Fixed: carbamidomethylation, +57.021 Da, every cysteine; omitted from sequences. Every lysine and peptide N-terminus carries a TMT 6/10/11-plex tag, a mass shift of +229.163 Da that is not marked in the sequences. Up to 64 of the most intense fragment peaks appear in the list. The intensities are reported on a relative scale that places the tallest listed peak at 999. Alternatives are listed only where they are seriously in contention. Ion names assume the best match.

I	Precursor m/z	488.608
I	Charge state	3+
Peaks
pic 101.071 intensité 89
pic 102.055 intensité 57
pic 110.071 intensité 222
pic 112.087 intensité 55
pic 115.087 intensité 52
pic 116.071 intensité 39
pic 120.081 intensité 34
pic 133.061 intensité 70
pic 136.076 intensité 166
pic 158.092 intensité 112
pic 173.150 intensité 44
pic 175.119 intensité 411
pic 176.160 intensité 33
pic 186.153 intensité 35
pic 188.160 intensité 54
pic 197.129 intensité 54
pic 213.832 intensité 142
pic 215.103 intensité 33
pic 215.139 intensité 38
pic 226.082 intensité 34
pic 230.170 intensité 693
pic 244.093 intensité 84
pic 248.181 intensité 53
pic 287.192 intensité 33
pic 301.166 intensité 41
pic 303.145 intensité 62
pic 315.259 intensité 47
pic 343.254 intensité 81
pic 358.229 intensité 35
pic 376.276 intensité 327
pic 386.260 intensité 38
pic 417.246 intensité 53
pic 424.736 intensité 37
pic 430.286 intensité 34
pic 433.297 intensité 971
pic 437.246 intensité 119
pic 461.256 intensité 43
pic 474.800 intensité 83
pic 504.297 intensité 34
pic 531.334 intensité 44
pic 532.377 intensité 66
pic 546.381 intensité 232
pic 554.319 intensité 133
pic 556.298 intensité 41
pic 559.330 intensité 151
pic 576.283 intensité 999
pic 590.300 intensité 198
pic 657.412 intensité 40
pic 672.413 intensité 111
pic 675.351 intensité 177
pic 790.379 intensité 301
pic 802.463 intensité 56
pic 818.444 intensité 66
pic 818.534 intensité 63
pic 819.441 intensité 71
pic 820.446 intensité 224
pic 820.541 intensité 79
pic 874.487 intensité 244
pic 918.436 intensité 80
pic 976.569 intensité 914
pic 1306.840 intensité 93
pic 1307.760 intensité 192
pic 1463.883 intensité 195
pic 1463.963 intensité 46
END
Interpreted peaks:
mz,ion
376.276,y1 +K
433.297,y2 +G
546.381,y3 +L
287.192,b1 +G
461.256,b3 +SS
576.283,b4 +D
675.351,b5 +V
790.379,b6 +D
918.436,b7 +Q
657.412,y4-NH3
101.071,Q immonium
230.170,tag ion
First choice: GSSDVDQLGK
ID confidence: 0.99
Molecular formula: C56[13C]8H108N14[15N]2O22
Monoisotopic mass: 1462.8033 Da
Backbone bonds with an ion: 8 of 9
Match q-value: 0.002
Protein: Cyclin-dependent kinase 6 (CDK6, Q00534)
Residues: 221-230
Organism: Homo sapiens
Stretches of unproven order: none

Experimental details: Biological source: Homo sapiens. Digestion was done with trypsin. Measurements were performed with Q Exactive HF-X as the instrument. Multiply charged fragments may be listed at their singly charged m/z, since the data were charge-deconvoluted.